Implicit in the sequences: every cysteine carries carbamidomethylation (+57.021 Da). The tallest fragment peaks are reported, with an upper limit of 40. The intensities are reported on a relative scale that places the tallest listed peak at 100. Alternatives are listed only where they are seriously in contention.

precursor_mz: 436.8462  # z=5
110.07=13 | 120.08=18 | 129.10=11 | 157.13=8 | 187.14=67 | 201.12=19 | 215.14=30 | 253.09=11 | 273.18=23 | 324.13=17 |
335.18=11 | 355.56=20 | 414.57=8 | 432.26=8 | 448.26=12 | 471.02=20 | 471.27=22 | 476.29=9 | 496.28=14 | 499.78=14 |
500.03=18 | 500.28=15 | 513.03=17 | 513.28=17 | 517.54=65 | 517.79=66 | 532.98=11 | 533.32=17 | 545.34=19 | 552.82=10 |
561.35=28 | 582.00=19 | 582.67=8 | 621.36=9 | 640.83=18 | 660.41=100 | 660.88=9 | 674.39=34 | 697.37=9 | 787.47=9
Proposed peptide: LADHFGGKLHLGFIEIREK
Assignment confidence: 0.70
Not ruled out: LADHFGGKLHLGFIQ[+0.9840]IREK (0.20)
More than one peptide fits the precursor and some of the fragments.
Precursor neutral mass: 2179.195 Da
Labelled peaks, taking the likeliest candidate:
110.07  Imm-H
120.08  Imm-F
129.10  y1-H2O
157.13  a2
273.18  y4 2+
324.13  internal-ADH
414.57  y10 3+
432.26  y3
496.28  y8 2+
532.98  y14 3+
545.34  y4
552.82  y9 2+
582.00  y15 3+
621.36  y10 2+
674.39  y5
697.37  b13 2+
787.47  y6

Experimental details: The biological material was derived from Homo sapiens. Peptides were produced with trypsin as the protease. Fragmentation used: HCD.